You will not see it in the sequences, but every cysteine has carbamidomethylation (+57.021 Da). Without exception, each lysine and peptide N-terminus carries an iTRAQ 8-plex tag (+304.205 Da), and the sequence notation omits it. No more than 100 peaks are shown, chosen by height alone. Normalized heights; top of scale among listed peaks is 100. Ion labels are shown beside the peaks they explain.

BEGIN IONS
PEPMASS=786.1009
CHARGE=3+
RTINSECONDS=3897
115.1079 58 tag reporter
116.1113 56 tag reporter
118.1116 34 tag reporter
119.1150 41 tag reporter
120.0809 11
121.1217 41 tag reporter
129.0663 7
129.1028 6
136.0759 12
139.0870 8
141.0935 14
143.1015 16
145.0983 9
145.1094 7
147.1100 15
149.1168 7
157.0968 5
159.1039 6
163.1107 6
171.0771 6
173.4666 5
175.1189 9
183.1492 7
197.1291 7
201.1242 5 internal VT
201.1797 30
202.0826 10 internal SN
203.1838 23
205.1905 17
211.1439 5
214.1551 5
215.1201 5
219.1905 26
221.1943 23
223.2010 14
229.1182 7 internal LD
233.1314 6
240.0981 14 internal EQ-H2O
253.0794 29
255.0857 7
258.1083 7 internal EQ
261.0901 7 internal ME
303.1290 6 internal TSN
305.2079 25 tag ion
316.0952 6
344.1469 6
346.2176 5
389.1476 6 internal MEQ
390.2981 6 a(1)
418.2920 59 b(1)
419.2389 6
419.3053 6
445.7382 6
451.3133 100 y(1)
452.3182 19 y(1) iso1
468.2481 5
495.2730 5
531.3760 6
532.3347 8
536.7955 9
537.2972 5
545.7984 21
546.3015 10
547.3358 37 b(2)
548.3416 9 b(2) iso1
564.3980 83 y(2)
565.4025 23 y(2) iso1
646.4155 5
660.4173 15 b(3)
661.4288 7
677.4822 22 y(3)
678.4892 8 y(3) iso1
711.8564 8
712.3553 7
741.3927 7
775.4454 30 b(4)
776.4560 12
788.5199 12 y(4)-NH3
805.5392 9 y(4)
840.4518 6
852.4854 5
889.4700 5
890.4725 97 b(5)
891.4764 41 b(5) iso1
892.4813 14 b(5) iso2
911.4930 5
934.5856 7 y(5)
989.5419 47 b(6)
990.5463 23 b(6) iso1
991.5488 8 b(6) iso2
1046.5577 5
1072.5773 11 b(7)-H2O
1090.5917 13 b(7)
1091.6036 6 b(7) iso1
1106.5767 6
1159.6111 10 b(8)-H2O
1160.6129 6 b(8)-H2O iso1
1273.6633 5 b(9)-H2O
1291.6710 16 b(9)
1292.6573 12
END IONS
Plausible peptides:
#1 LELDDVTSNMEQIIK (almost certain)
Modifications: only the fixed ones
Chemical formula: C88[13C]14H174N24[15N]2O34S
Share of listed intensity explained: 66%
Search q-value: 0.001

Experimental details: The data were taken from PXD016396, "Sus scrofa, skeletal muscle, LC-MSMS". The sample was taken from Sus scrofa domesticus. Recorded for this sample: run type: fraction series; strain: Duroc x Landrace x Large White crossbred; material: longissimus dorsi skeletal muscle; multiplexed diets: control (1.31% lysine), lysine deficiency (0.83% lysine), lysine rescue, pooled reference; fraction: 12. Digestion: trypsin. MS instrument: Orbitrap Fusion | fragmentation: HCD.